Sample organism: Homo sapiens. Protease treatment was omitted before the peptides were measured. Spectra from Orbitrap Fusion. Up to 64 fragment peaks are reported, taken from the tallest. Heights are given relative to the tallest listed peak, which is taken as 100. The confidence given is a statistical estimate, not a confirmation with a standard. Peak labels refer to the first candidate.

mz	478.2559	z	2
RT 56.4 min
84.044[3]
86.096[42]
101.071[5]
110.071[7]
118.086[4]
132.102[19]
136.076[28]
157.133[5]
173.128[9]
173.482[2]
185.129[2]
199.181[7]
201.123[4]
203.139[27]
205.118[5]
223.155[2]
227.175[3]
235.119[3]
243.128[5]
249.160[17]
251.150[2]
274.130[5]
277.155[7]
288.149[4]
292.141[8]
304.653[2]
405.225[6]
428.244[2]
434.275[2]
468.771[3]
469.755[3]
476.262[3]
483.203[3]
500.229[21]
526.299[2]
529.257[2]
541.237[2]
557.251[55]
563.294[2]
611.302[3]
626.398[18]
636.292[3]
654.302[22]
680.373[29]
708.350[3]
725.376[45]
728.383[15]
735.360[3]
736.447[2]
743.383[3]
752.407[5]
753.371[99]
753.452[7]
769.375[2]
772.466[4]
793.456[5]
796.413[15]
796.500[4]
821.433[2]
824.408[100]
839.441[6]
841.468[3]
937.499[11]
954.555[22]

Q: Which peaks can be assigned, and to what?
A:
imm. L/I	86.10
y1	132.10
y2-H2O	185.13
y2	203.14
b2	288.15
b4-NH3	483.20
b4	500.23
a5	529.26
b5	557.25
b6-H2O	636.29
b6	654.30
a7	725.38
b7-H2O	735.36
b7	753.37
a8	796.41
b8	824.41

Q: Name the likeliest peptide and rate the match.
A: RMPDGPVAL (near certain, 99%)
Further peaks fit a co-eluting peptide: YLGPHIASV, 2+, precursor 478.76. Ions: y1 118.09, y2 205.12, b2 277.16, y5 526.30, y7 680.37, b7 752.41, y8 793.46, b8 839.44